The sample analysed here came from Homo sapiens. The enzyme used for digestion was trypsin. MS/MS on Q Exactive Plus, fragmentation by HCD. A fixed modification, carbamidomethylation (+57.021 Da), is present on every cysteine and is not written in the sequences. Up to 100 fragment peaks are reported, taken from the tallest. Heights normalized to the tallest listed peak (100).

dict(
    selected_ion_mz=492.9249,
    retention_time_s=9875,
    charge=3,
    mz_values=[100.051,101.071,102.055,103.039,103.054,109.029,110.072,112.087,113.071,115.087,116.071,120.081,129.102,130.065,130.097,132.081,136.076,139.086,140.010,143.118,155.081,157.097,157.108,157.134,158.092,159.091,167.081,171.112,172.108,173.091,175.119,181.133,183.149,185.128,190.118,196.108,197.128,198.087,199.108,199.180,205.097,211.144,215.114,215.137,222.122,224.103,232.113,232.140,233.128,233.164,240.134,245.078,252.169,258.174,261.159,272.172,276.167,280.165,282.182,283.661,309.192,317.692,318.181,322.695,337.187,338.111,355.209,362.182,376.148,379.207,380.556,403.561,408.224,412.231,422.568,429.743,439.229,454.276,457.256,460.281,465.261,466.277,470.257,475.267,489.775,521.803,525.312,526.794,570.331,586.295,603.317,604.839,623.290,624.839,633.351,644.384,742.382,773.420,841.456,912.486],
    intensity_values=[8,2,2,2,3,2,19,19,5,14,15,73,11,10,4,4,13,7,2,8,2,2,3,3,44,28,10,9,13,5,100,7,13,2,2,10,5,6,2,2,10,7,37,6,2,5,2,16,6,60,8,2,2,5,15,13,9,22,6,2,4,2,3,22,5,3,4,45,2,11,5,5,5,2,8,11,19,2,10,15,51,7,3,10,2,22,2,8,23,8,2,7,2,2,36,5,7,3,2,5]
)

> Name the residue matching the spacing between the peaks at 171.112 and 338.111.
It works out to 166.999, which fits serine (S) with phosphorylation (residue mass 166.998).

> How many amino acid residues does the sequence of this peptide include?
Number of residues: 13.

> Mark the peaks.
Imm-E: 102.055
Imm-R-NH3: 112.087
a2: 143.118
y1-H2O: 157.108
y1-NH3: 158.092
b2: 171.112
y1: 175.119
b3-H3PO4: 240.134
y4++: 258.174
int(PLA): 282.182
y5++: 322.695
b4-H3PO4: 337.187
b3: 338.111
y10+++: 380.556
y7++: 429.743
y8++: 465.261
y9++: 521.803
y10++: 570.331
y11-H3PO4++: 604.839
y12-H3PO4++: 633.351
y5: 644.384
y6-NH3: 742.382
y7-NH3: 841.456
y8-NH3: 912.486

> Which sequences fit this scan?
{"LGS[Phospho]PLAVDEALRR": "99%"}